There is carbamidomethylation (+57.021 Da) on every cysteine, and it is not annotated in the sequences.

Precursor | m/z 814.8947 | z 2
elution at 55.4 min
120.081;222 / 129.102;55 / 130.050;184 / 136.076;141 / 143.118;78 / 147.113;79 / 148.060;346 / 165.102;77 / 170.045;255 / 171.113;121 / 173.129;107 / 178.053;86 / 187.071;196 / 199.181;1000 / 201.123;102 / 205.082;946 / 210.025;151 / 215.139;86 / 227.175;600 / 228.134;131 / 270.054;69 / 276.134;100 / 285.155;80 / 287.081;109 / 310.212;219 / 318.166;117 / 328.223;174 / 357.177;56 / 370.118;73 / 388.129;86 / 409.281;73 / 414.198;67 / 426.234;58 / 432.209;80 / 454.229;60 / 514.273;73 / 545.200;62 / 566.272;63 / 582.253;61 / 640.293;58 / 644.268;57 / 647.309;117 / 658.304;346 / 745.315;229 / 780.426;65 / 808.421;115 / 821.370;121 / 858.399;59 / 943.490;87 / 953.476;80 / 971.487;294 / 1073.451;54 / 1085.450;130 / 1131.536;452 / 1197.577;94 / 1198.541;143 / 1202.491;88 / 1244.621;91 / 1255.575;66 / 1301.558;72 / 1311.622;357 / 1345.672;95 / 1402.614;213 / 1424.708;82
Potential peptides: {"ILTVEDHYPEGGLGE": "very high"}
PTMs: none
Molecular formula: C72H109N17O26
Monoisotopic mass: 1627.7730 Da
Error: +1.2 ppm
Bond coverage: 10 of 14
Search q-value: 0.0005
Precursor neutral mass: 1627.775 Da
Termini: one end was not made by the enzyme
Matched peaks: y1-H2O 130.050; imm. Y 136.076; internal-GL-CO 143.118; y1 148.060; internal-GL 171.113; internal-TV-CO 173.129; y2-H2O 187.071; a2 199.181; internal-TV 201.123; y2 205.082; internal-LT 215.139; b2 227.175; internal-GGL 228.134; internal-GGLG 285.155; b3-H2O 310.212; y3 318.166; b3 328.223; y4-H2O 357.177; b4-H2O 409.281; y5-H2O 414.198; y5 432.209; internal-PEGGL 454.229; internal-EDHY 545.200; y7-H2O 640.293; b12-H2O^2+ 647.309; y7 658.304; a7 780.426; b7 808.421; y8 821.370; a8 943.490; b8-H2O 953.476; b8 971.487; y10 1073.451; b10 1197.577; y11 1202.491; y12 1301.558; b12 1311.622; y13 1402.614; b13 1424.708

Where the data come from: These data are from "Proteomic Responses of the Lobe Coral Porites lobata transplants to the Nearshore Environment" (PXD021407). Sample: Porites lobata. Conditions of this sample: material: coral fragment; extract: host S9 post-mitochondrial protein fraction, tryptic digest. Protease: trypsin. Instrument = Q Exactive; fragmentation = HCD.